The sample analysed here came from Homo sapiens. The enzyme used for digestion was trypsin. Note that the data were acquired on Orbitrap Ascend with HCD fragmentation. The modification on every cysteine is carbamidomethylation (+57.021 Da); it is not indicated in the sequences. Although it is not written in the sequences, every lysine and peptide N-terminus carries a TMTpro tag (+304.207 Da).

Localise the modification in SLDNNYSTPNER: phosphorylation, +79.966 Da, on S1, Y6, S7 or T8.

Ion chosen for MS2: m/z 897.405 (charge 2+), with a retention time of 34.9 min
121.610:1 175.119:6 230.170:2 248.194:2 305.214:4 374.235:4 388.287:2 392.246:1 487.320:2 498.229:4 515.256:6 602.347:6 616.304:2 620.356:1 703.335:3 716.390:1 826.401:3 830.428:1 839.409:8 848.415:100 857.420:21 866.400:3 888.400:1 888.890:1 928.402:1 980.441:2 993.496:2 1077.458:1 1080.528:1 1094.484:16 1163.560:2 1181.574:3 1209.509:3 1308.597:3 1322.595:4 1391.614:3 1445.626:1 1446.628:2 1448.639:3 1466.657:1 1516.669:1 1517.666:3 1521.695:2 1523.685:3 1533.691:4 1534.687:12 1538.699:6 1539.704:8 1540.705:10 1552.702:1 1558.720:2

The peptide is S[+79.9663]LDNNYSTPNER, with the modification on S1. Localization to S1 is in line with y9 at 1094.484, y10 at 1209.509 and y11 at 1322.595; localization to Y6 is not. The observation of y9 at 1094.484, y10 at 1209.509 and y11 at 1322.595 is consistent with S1 and inconsistent with S7. Supporting ion data: y9 at 1094.484, y10 at 1209.509 and y11 at 1322.595. Fit: S1, not T8.

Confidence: 99%
Fragment ions:
m/z 848.42: precursor-H3PO4++
m/z 1094.48: y9
m/z 515.26: y4
m/z 175.12: y1
m/z 602.35: b3-H3PO4
m/z 498.23: y4-NH3
m/z 1322.60: y11
m/z 305.21: intact tag
m/z 1209.51: y10
m/z 866.40: y7
m/z 703.34: y6
m/z 1181.57: b8-H3PO4
m/z 980.44: y8
m/z 993.50: b6-H3PO4
m/z 487.32: b2-H3PO4
m/z 616.30: y5
m/z 888.40: precursor-H2O++
m/z 1077.46: y9-NH3
m/z 716.39: b4-H3PO4
m/z 1080.53: b7-H3PO4
m/z 830.43: b5-H3PO4
m/z 888.89: precursor-NH3++
m/z 928.40: b5